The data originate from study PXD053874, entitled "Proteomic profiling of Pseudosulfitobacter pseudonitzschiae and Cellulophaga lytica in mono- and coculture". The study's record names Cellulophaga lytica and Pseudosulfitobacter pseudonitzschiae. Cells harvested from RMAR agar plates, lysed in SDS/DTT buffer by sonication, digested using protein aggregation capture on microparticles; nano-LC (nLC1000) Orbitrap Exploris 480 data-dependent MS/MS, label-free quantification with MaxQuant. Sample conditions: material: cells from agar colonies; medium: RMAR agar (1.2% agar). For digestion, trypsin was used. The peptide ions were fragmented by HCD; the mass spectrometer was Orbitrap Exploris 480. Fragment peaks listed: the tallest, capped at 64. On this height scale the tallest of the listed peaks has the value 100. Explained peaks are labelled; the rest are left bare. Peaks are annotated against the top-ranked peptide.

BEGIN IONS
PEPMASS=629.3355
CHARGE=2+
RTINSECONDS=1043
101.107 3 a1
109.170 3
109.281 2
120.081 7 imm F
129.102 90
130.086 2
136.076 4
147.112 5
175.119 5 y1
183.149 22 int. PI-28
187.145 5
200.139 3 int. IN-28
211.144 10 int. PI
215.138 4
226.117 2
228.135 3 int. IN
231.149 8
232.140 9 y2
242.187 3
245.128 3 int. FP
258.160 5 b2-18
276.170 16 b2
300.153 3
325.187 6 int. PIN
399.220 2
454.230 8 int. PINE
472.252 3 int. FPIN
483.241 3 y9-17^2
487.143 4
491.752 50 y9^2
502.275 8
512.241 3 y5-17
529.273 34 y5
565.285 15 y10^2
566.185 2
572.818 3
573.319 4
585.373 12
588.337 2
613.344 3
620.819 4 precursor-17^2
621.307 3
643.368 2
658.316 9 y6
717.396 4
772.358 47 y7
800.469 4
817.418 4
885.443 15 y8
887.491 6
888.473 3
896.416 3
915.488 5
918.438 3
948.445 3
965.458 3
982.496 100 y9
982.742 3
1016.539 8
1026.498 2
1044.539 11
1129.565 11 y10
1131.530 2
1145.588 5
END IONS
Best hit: KFPINEPAEGR
Estimated probability: 99%
Elemental formula: C56H88N16O17 | Monoisotopic mass: 1256.6513 Da | Error: +4.1 ppm | Bond coverage: 8 of 10 | Protein: 4-hydroxyphenylpyruvate dioxygenase (Celly_1077, F0REV1) | Order not shown by the fragments: P7-E9